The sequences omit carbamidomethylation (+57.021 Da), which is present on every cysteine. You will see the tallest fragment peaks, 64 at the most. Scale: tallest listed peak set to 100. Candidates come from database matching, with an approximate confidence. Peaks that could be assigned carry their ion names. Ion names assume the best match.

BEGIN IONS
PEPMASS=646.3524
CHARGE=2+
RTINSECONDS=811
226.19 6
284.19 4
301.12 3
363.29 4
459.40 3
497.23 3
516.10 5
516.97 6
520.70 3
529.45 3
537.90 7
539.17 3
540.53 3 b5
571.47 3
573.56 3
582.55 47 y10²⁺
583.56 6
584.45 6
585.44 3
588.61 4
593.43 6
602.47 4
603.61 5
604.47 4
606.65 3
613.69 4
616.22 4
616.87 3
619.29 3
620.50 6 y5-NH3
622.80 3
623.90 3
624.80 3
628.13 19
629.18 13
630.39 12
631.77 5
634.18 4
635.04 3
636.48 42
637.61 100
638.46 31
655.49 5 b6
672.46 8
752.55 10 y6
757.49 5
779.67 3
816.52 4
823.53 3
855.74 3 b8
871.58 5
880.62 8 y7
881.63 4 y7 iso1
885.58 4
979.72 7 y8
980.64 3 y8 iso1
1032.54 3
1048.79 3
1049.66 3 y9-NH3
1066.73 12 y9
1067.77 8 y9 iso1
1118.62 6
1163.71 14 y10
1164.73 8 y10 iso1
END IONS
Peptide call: KPSVQDSIYVR (99%)
Mods: none
Formula: C57H94N16O18
Error: -2.3 ppm
Explained intensity: 26%
Backbone bonds with an ion: 7 of 10
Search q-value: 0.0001
Observed mass: 1290.690 Da

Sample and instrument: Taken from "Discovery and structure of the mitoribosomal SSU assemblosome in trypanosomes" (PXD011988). The sample was sourced from Trypanosoma brucei brucei TREU927. Sample conditions: strain: TREU927; material: affinity-purified mitoribosomal small subunit assembly intermediate. Cleavage enzyme: trypsin. The spectra were recorded on LTQ Orbitrap Elite. Fragment m/z values are accurate only to about 0.5.